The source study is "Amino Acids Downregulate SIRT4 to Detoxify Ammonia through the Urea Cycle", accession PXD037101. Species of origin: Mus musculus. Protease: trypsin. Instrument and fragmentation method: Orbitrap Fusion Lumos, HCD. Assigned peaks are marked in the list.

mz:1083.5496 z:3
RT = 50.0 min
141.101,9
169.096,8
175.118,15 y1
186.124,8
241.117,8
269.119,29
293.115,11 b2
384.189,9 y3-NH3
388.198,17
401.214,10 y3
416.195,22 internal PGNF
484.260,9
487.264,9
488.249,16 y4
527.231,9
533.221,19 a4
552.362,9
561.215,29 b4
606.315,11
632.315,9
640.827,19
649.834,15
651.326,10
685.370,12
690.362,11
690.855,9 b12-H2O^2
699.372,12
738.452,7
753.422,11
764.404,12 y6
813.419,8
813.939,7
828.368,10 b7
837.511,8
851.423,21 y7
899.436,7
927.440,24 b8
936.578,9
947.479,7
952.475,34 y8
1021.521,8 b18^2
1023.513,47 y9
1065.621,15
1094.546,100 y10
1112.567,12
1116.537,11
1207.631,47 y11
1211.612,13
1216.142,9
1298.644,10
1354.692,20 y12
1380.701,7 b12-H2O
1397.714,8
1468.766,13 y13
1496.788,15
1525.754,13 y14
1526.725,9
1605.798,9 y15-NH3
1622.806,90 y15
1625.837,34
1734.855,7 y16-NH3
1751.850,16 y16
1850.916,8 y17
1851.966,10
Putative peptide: YEMHPLGVK[Carboxymethyl]VSVVEPGNFIAATSLYSPER
How sure: favoured, 70%